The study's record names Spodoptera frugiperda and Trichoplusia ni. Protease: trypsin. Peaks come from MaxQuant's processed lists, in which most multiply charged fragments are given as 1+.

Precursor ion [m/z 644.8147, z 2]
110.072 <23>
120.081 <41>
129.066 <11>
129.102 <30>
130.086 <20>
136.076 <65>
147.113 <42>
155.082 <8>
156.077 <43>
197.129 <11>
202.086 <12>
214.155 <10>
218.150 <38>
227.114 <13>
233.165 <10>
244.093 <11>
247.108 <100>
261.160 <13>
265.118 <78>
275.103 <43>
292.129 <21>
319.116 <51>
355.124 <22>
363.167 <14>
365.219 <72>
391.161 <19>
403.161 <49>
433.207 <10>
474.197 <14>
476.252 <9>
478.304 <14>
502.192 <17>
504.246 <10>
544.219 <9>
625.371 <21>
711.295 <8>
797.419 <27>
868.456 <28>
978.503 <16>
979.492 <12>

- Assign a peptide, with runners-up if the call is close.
  EYQAGDFIFAK - 99%

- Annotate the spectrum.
  - imm. F, 120.081
- int(AG), 129.066
- y1-H2O, 129.102
- y1-NH3, 130.086
- imm. Y, 136.076
- y1, 147.113
- y2, 218.150
- int(FI-CO), 233.165
- int(AGD), 244.093
- int(FI), 261.160
- a2, 265.118
- b2-H2O, 275.103
- int(YQ), 292.129
- int(YQA), 363.167
- y3, 365.219
- int(AGDF), 391.161
- b3-H2O, 403.161
- int(GDFI), 433.207
- b4-H2O, 474.197
- y4, 478.304
- y5, 625.371
- y7, 797.419
- y8, 868.456
- y9-H2O, 978.503
- y9-NH3, 979.492

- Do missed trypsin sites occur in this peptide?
  The peptide contains none.

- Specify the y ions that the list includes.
  y1, y2, y3, y4, y5, y7 and y8.